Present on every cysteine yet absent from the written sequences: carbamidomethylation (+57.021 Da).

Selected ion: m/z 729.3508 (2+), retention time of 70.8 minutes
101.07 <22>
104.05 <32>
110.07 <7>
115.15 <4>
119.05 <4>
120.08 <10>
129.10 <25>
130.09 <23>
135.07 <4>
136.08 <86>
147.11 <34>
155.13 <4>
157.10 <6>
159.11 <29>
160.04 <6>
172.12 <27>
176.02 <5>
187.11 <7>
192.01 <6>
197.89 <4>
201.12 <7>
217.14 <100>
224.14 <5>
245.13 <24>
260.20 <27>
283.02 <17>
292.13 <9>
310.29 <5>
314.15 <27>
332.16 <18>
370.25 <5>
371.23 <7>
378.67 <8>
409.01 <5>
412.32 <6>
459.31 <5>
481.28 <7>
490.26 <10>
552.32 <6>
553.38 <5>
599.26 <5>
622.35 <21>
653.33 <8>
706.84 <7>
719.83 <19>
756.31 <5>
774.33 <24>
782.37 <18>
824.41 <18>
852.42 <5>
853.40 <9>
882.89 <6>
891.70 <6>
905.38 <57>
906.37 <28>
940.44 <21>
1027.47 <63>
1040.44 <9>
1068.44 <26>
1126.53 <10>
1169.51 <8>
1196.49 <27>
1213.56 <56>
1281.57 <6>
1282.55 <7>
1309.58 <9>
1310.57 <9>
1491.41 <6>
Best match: MISVSSAEYGTNAK
ID confidence: near certain, 99%
Modified residues: none
Monoisotopic mass: 1456.6868 Da
Error: +0.2 ppm
Bonds covered: 9 of 13
Protein: Protein PRRC2C (PRRC2C, Q9Y520)
Organism: Homo sapiens
Observed mass: 1456.687 Da
Order not shown by the fragments: M1-I2, G10-A13
What each peak is: 147.11 (y1+) | 490.26 (y5+) | 653.33 (y6+) | 782.37 (y7+) | 853.40 (y8+) | 940.44 (y9+) | 1027.47 (y10+) | 1213.56 (y12+) | 245.13 (b2+) | 332.16 (b3+) | 129.10 (y1-H2O+) | 130.09 (y1-NH3+) | 201.12 (y2-NH3+) | 314.15 (b3-H2O+) | 217.14 (a2+) | 159.11 (int. SV-CO) | 187.11 (int. SV) | 104.05 (imm M) | 136.08 (imm Y)

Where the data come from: The analysed material came from Homo sapiens. Sample conditions: material: cultured cells; method: SILAC triplex (light, medium, heavy), Q Exactive HCD DDA; mixed cell types: embryonic stem cells, embryonic stem cell-derived MSC, bone marrow-derived MSC; extract: nuclear protein fraction; fraction: 5. The experiment used HCD for fragmentation.